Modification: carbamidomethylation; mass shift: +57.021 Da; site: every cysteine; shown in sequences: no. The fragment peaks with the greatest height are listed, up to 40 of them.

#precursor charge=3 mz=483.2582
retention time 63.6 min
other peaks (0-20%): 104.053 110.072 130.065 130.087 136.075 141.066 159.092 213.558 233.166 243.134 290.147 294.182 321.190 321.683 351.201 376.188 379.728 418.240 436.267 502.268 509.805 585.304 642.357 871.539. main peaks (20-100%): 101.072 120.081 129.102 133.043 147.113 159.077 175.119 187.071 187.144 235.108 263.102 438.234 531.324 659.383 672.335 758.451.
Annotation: 175.119 -> y1 +R, 290.147 -> y2 +D, 418.240 -> y3 +K, 531.324 -> y4 +L, 659.383 -> y5 +Q, 758.451 -> y6 +V, 379.728 -> y6^2, 871.539 -> y7 +L, 436.267 -> y7^2, 509.805 -> y8^2 +F, 187.071 -> b2 +DA, 642.357 -> y5-NH3, 321.190 -> y5-H2O^2, 321.683 -> y5-NH3^2, 159.077 -> a2, 235.108 -> internal DF-CO, 263.102 -> internal DF, 376.188 -> internal DFL, 101.072 -> Imm-Q, 120.081 -> Imm-F
Ranking:
1) DAQDFLVQLKDR | 0.99
Precursor error: +4.2 ppm
Backbone bonds with an ion: 9 of 11
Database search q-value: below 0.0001
Protein match: Eukaryotic translation initiation factor 3 subunit A (DPMN_164992, A0A9D4EW33)
Taxon: Dreissena polymorpha
Neutral mass: 1446.753 Da
Likely interfering peptide: MKIELCSFSGFK, charge 3, m/z 482.91; its peaks: 147.113 -> y1, 294.182 -> y2, 351.201 -> y3, 438.234 -> y4, 502.268 -> b4, 585.304 -> y5, 672.335 -> y6

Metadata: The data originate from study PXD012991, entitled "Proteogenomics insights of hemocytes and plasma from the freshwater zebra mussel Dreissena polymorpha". The material is from Dreissena polymorpha. Proteins were subjected to digestion with trypsin. What were the spectra measured on? Q Exactive.